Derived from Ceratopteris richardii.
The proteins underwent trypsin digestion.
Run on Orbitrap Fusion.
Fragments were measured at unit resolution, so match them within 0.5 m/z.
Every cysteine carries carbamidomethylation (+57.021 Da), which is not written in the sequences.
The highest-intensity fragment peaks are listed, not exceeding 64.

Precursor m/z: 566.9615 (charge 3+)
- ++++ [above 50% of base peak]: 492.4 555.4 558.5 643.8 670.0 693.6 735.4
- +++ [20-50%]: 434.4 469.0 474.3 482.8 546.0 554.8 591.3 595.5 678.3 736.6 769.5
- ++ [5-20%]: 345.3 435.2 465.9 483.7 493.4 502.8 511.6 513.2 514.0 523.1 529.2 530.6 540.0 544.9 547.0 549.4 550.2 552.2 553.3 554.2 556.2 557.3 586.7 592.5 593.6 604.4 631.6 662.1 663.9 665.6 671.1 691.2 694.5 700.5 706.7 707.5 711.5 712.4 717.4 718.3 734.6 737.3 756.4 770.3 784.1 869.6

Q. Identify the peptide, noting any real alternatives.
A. {"WLDHINNAGSVFLGR": "99%"}

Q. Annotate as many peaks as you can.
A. 492.4: y4, 735.4: y7, 482.8: b8++, 595.5: b11-H2O++, 554.8: b10++, 678.3: y6, 591.3: y5, 604.4: b11++, 493.4: y4 iso1, 511.6: b9++, 700.5: y13++, 734.6: b13++, 552.2: b4, 345.3: y3, 592.5: y5 iso1

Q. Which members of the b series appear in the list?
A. b4, b8, b9, b10, b11 and b13.

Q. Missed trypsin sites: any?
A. Zero missed sites.

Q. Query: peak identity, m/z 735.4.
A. m/z 735.4 is due to y7, that is, the last 7 residues (GSVFLGR), charge 1+.

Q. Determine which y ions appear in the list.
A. y3, y4, y5, y6, y7 and y13.